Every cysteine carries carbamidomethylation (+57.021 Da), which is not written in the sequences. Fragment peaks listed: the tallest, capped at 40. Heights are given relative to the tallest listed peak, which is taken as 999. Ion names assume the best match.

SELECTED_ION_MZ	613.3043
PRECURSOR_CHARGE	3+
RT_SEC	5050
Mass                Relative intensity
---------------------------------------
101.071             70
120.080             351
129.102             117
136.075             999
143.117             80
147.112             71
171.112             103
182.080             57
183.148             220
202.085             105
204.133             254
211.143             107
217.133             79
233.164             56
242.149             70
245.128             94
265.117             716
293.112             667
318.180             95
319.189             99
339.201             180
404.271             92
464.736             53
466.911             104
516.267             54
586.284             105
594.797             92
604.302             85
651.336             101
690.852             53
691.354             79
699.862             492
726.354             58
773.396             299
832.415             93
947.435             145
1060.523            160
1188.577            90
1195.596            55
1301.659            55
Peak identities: y1 (147.11), y2 (204.13), y5 (604.30), y7 (832.42), y8 (947.44), y9 (1060.52), y10 (1188.58), y10^2 (594.80), y11 (1301.66), y11^2 (651.34), y12^2 (699.86), y12^3 (466.91), y13^2 (773.40), b2 (293.11), y1-H2O (129.10), y12-H2O^2 (690.85), y12-NH3^2 (691.35), a2 (265.12), internal PL-CO (183.15), internal PL (211.14), internal FP-CO (217.13), internal LQ (242.15), internal FP (245.13), internal PLQ (339.20), Imm-Q (101.07), Imm-F (120.08), Imm-Y (136.08)
Match: YEFPLQLDLDREN[Deamidated]GK
Probability correct: 0.90
Mods: deamidation on N13
Share of listed intensity explained: 85%
Measured neutral mass: 1836.891 Da

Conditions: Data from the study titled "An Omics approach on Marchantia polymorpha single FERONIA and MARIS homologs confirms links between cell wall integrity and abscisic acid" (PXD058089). Sample source (organism): Marchantia polymorpha. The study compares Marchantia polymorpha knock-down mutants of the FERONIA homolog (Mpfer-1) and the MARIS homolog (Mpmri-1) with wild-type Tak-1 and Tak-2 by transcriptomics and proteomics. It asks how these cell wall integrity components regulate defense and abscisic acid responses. Digestion was done with trypsin. The instrument in this experiment was Q Exactive Plus; ions were fragmented by HCD.